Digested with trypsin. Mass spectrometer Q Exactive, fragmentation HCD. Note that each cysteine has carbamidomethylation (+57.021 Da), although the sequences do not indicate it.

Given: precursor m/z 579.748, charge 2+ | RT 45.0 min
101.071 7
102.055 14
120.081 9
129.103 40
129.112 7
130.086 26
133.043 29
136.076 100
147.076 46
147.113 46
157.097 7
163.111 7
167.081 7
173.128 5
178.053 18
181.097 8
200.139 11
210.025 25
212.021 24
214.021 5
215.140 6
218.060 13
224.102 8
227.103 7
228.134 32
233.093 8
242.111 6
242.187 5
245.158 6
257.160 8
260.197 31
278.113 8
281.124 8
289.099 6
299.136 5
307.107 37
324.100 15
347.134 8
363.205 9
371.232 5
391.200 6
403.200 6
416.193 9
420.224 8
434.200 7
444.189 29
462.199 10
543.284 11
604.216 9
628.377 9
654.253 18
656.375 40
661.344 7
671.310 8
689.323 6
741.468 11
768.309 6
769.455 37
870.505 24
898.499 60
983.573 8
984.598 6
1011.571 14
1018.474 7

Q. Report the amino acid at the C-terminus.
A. A, alanine.

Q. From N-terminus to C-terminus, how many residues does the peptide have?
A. Length: 12 residues.

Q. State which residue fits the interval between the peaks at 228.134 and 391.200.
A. Gap of 163.066 observed, consistent with residue mass 163.063 for tyrosine (Y).

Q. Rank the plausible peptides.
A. GGLYGGPSYCGA - 0.99

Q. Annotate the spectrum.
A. 136.076 imm. Y, 147.076 y2, 307.107 y3, 228.134 b3, 133.043 imm. C(cam), 654.253 y6, 200.139 a3, 363.205 a4, 671.310 b8-H2O, 278.113 YGG internal, 224.102 GPS-H2O internal, 391.200 b4, 242.111 GPS internal, 689.323 b8, 289.099 y3-H2O, 768.309 y8, 299.136 GGPS internal

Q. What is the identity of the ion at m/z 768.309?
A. That's y8 at m/z 768.309, in other words the last 8 residues (GGPSYCGA), charge 1+.

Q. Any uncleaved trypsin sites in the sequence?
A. No, none.

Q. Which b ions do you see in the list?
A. b3, b4 and b8.